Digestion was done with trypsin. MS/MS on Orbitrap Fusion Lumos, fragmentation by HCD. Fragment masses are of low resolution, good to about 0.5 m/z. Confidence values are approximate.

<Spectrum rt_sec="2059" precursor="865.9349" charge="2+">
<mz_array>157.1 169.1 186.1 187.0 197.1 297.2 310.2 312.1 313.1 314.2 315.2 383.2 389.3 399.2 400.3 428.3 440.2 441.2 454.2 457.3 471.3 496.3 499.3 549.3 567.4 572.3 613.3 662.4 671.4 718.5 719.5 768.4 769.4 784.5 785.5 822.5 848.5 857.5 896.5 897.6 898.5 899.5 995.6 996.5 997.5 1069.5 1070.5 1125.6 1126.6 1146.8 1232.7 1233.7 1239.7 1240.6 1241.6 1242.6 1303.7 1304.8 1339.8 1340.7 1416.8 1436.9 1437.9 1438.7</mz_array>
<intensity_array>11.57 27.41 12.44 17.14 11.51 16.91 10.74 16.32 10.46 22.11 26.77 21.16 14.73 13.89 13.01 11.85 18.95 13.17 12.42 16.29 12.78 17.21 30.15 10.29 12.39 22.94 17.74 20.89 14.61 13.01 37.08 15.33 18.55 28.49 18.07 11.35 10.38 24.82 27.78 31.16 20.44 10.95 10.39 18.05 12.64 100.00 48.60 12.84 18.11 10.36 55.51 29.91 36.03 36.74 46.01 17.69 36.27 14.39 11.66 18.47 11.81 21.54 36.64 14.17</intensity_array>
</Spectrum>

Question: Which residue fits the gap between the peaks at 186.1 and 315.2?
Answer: Gap: 129.1 | Match: glutamate (E) | Residue mass: 129.0

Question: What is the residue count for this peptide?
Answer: The peptide has 15 residues.

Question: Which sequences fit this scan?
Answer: {"GKELAYPDSVVDFYK": "99%"}

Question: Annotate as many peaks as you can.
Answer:
mz,ion
169.1,b2-NH3
186.1,b2
297.2,b3-H2O
310.2,y2
315.2,b3
428.3,b4
440.2,y3-NH3
457.3,y3
471.3,a5
499.3,b5
572.3,y4
662.4,b6
671.4,y5
1069.5,y9
1070.5,y9 M+1
1232.7,y10
1233.7,y10 M+1
1303.7,y11
1304.8,y11 M+1
1416.8,y12

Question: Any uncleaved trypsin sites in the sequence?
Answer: 1 skipped, after K2.